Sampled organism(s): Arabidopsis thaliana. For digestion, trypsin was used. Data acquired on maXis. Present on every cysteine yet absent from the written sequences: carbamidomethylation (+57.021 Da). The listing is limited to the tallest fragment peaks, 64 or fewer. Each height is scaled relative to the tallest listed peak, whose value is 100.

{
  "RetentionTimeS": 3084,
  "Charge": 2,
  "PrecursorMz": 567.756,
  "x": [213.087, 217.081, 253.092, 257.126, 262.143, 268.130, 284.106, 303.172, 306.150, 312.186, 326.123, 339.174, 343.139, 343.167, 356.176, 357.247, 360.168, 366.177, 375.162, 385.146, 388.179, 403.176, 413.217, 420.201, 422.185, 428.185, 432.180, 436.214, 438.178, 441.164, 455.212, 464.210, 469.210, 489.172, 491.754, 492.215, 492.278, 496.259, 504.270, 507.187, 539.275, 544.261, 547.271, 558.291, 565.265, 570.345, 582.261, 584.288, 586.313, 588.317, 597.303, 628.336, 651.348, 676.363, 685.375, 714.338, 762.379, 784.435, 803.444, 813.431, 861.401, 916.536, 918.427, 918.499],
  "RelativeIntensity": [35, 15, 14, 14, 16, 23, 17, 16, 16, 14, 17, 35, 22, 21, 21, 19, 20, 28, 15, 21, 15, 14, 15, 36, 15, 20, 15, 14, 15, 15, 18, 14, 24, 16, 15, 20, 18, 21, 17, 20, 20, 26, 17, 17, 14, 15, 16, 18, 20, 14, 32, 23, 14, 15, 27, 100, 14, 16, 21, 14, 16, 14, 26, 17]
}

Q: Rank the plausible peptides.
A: ESGFFFNMR 95%

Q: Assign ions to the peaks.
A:
  420.20 y3 +NMR
  714.34 y5 +FF
  861.40 y6 +F
  918.43 y7 +G
  217.08 b2 +ES
  403.18 y3-NH3

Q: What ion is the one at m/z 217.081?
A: m/z 217.081 is due to b2, that is, the first 2 residues (ES), charge 1+.

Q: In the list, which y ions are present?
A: y3, y5, y6 and y7.

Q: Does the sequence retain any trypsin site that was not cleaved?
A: Zero missed sites.